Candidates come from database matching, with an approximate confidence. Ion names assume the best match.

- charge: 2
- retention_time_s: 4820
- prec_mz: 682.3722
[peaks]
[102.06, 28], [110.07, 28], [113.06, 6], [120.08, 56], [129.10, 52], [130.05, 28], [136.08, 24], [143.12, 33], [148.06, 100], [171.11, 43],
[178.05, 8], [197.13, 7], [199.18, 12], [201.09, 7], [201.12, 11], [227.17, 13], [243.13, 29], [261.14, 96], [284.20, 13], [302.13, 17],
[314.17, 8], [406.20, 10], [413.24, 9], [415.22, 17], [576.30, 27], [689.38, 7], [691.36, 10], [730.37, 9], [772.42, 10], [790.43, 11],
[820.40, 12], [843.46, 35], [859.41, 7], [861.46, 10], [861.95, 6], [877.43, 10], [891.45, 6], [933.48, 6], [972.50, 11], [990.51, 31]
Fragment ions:
  148.06 y1
  261.14 y2
  171.11 b2
  284.20 b3
  413.24 b4
  576.30 b5
  689.38 b6
  790.43 b7
  861.46 b8
  990.51 b9
  130.05 y1-H2O
  243.13 y2-H2O
  933.48 y8-H2O
  772.42 b7-H2O
  843.46 b8-H2O
  972.50 b9-H2O
  143.12 a2
  199.18 int(IL-CO)
  201.09 int(AE)
  227.17 int(IL)
  302.13 int(TAE)
  314.17 int(AEI)
  406.20 int(LEY)
  415.22 int(LTAE)
  102.06 Imm-E
  136.08 Imm-Y
Top candidate: AVLEYLTAEILE (very strong, 99%)
PTMs: none
Bond coverage: 10 of 11
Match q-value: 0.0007
Observed mass: 1362.730 Da

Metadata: Sample source (organism): Mus musculus. Conditions of this sample: extract: 80% acetonitrile supernatant, HLB solid phase extraction, reduced and alkylated peptides. The peptides under study were measured in the absence of a protease digestion step. For these measurements the instrument was Q Exactive.